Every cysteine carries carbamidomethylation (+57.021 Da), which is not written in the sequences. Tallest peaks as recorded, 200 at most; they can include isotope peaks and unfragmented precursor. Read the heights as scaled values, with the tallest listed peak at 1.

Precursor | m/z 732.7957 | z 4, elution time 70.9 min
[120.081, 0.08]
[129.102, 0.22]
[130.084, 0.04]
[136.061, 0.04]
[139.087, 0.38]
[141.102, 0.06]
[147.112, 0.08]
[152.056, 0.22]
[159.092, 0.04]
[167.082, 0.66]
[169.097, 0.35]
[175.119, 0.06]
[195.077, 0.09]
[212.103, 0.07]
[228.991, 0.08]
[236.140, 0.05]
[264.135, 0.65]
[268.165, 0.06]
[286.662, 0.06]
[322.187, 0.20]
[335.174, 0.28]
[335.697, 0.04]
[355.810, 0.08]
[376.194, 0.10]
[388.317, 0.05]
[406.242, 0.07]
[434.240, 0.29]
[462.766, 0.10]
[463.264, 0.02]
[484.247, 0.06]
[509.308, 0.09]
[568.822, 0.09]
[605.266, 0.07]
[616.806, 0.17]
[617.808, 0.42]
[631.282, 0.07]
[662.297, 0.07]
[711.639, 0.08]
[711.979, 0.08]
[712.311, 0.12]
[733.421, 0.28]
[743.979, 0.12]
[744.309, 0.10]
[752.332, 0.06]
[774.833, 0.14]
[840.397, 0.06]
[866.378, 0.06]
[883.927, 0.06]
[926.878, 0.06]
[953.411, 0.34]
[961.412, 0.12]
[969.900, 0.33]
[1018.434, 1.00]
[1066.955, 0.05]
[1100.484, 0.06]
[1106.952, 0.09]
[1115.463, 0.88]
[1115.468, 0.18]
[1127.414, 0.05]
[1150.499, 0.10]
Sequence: S[+79.9663]PPAVPS[+79.9663]PPSSTDHSSHFSNFNDNSR, high, 98%
Molecular formula: C117H172N36O49P2; Calculated monoisotopic mass: 2927.1549 Da; Error: -0.4 ppm; Bonds covered: 11 of 25; From protein: Probable helicase with zinc finger domain (HELZ, P42694); Taxon: Homo sapiens; Precursor neutral mass: 2927.154 Da; Order not shown by the fragments: S1-S7, S10-D13, H14-H17, N22-D23, N24-S25
Peak identities: 120.081 imm. F, 141.102 PA-CO internal, 167.082 b2-H3PO4, 169.097 PA internal, 175.119 y1, 264.135 b3-H3PO4, 268.165 PAV internal, 335.174 b4-H3PO4, 376.194 y3, 434.240 b5-H3PO4, 605.266 y5, 711.639 y19(3+), 711.979 y19(3+) iso1, 712.311 y19(3+) iso2, 752.332 y6, 774.833 y13(2+), 866.378 y7, 953.411 y8, 969.900 y17(2+), 1018.434 y18(2+), 1066.955 y19(2+), 1100.484 y9

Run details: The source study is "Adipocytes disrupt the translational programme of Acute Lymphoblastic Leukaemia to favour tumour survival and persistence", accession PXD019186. Organism of origin: Homo sapiens. Sample conditions: strain: Nalm-6; material: leukaemia cells isolated from co-culture; health: acute lymphoblastic leukaemia; medium: RPMI 1640 with 10% FBS; extract: phosphopeptides (TiO2 enrichment). Enzyme: trypsin. For these measurements the instrument was Q Exactive.